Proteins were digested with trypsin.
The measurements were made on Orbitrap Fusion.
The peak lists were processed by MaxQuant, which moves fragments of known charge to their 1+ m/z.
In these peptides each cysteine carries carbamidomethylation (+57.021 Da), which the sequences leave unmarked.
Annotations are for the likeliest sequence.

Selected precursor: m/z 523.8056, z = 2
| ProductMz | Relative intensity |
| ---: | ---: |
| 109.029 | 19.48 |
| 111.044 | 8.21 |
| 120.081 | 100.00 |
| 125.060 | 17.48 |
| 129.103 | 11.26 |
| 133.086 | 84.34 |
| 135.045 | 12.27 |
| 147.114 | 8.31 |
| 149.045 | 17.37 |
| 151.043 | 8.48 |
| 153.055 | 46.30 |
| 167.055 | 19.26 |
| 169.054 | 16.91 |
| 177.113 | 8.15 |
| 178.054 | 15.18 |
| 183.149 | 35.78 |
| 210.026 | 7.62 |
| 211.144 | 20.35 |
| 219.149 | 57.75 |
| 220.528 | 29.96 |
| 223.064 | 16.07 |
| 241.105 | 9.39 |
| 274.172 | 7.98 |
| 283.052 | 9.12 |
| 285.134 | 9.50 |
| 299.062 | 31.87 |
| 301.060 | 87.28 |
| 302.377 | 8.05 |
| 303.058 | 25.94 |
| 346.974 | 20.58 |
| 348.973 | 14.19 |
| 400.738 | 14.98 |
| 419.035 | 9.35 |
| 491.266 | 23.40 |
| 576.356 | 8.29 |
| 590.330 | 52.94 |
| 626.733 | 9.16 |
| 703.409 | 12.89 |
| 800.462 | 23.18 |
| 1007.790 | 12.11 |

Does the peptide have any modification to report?
None.

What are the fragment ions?
y1 +K 147.11
y4 +ASW 491.27
y5 +V 590.33
y6 +L 703.41
y7 +P 800.46
y7(2+) 400.74
y1-H2O 129.10
a2 219.15
imm. F 120.08

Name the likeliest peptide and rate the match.
FVPLVASWK
Probability: 99%

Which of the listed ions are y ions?
y1, y4, y5, y6 and y7.

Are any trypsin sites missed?
There are none.